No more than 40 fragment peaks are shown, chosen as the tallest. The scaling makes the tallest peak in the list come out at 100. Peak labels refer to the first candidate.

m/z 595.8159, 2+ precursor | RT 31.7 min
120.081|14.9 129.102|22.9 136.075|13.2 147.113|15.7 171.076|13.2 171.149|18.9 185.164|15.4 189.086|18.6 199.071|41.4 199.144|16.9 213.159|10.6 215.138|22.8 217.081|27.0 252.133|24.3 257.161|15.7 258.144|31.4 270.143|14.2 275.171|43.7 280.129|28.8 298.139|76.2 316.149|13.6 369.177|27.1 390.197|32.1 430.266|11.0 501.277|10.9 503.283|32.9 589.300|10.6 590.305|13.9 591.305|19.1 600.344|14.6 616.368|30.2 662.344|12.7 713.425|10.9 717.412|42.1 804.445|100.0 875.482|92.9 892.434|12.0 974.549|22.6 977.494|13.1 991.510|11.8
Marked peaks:
- 129.102: y1-H2O
- 147.113: y1
- 189.086: a2
- 199.071: b2-H2O
- 215.138: internal TL
- 217.081: b2
- 257.161: y2-H2O
- 258.144: y2-NH3
- 275.171: y2
- 298.139: b3-H2O
- 316.149: b3
- 369.177: b4-H2O
- 390.197: y3
- 503.283: y4
- 616.368: y5
- 717.412: y6
- 804.445: y7
- 875.482: y8
- 974.549: y9
Likeliest peptide: ESVASTLLDQK (high, 99%)
Chemical formula: C50H87N13O20
Calculated mass: 1189.6190 Da
Precursor mass error: -1.5 ppm
Share of listed intensity explained: 70%
Neutral mass: 1189.617 Da

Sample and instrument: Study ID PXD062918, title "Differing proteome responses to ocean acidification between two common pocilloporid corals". The origin of the sample is Stylophora pistillata. Digestion: trypsin. MS/MS fragmentation: HCD.